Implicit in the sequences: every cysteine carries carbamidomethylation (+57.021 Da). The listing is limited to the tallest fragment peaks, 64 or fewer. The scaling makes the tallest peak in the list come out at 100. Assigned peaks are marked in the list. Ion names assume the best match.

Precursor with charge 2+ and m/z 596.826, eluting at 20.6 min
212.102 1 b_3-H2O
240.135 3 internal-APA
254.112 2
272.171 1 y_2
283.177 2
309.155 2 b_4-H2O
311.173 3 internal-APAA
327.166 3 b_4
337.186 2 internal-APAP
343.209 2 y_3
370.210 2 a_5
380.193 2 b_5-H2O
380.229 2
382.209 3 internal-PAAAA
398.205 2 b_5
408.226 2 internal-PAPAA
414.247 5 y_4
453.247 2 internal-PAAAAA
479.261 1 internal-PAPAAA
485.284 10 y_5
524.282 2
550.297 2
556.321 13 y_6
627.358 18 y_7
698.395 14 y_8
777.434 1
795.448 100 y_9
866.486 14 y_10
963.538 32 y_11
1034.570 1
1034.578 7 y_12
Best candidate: ASAPAPAAAAAAPR 99%
Molecular formula: C51H85N17O16; Calculated monoisotopic mass: 1191.6360 Da; Matched intensity: 96%; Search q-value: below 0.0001; Organism: Caulobacter vibrioides; Stretches of unproven order: A1-S2, P13-R14

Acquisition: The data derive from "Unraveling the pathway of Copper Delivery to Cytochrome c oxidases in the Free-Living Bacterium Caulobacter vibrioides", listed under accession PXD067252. Derived from Caulobacter vibrioides NA1000. Proteolytic enzyme: trypsin. The spectra were recorded on timsTOF Pro.